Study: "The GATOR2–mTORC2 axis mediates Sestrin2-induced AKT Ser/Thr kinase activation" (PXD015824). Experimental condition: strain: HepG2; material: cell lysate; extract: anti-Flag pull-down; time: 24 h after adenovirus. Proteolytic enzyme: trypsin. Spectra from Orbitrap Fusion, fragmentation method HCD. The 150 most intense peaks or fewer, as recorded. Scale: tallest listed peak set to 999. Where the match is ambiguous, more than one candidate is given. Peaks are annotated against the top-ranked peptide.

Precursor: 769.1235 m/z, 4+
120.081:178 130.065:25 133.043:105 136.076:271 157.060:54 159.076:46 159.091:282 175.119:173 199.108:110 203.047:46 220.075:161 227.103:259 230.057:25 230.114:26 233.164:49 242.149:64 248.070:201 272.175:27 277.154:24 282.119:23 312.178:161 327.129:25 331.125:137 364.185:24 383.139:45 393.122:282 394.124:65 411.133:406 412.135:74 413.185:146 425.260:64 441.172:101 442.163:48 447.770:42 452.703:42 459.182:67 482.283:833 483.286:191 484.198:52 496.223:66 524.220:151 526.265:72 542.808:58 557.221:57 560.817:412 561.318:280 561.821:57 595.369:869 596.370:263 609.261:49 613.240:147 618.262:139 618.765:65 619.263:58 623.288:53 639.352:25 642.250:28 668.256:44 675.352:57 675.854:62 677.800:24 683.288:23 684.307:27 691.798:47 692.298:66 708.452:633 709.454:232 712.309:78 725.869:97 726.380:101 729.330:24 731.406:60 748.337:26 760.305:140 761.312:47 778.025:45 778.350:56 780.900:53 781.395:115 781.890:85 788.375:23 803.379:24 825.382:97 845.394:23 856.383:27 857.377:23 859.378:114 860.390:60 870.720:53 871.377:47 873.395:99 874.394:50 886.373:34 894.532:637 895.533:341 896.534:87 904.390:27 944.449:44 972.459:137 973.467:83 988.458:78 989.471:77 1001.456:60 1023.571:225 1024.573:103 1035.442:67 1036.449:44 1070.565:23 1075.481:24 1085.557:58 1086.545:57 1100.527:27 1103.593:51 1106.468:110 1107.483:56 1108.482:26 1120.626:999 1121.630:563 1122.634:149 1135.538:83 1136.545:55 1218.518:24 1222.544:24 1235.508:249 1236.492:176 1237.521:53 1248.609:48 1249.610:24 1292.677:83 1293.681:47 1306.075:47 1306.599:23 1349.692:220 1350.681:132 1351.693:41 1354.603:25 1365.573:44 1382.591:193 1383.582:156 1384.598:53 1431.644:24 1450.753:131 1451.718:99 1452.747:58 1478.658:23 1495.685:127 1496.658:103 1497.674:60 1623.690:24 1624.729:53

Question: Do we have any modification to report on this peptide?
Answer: Yes, report carbamidomethylation on C1.

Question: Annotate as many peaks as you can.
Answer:
175.12  y1 +R
312.18  y2 +H
425.26  y3 +L
482.28  y4 +G
595.37  y5 +L
708.45  y6 +L
894.53  y7 +W
447.77  y7²⁺
1023.57  y8 +E
1120.63  y9 +P
560.82  y9²⁺
1292.68  y11 +GD
1349.69  y12 +G
675.35  y12²⁺
1450.75  y13 +T
725.87  y13²⁺
1085.56  y19²⁺
248.07  b2 +C[Carbamidomethyl]S
411.13  b3 +Y
524.22  b4 +L
623.29  b5 +V
904.39  b8 +GSH
452.70  b8²⁺
1035.44  b9 +M
1106.47  b10 +A
1235.51  b11 +E
618.26  b11²⁺
1382.59  b12 +F
691.80  b12²⁺
1495.69  b13 +L
748.34  b13²⁺
1103.59  y9-NH3
780.90  y14-H2O²⁺
781.40  y14-NH3²⁺
230.06  b2-H2O
393.12  b3-H2O
886.37  b8-H2O
609.26  b11-H2O²⁺
133.04  a1
220.08  a2
383.14  a3
496.22  a4
159.08  internal TG
199.11  internal PE-CO
227.10  internal PE
230.11  internal QT
242.15  internal LQ
277.15  internal YL
282.12  internal GSH
327.13  internal GGDP
331.13  internal TGGD
364.19  internal SYL
413.19  internal PEW
526.27  internal PEWL
639.35  internal PEWLL
120.08  imm(F)
136.08  imm(Y)
159.09  imm(W)
394.12  b3-H2O M+1
412.14  b3 M+1
483.29  y4 M+1
561.32  y9²⁺ M+1
561.82  y9²⁺ M+2
596.37  y5 M+1
618.77  b11²⁺ M+1
619.26  b11²⁺ M+2
675.85  y12²⁺ M+1
692.30  b12²⁺ M+1
709.45  y6 M+1
781.89  y14-NH3²⁺ M+1
895.53  y7 M+1
896.53  y7 M+2
1024.57  y8 M+1
1036.45  b9 M+1
1121.63  y9 M+1
1122.63  y9 M+2
1293.68  y11 M+1

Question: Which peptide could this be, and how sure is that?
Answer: C[Carbamidomethyl]SYLVGSHMAEFLQTGGDPEWLLGLHR
Confidence in the match: confident

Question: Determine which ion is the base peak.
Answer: m/z: 1120.626 | Ion: y9 | Description: the last 9 residues (PEWLLGLHR), charge 1+

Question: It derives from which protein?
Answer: Sestrin-2 (SESN2, P58004), residues 125 to 151.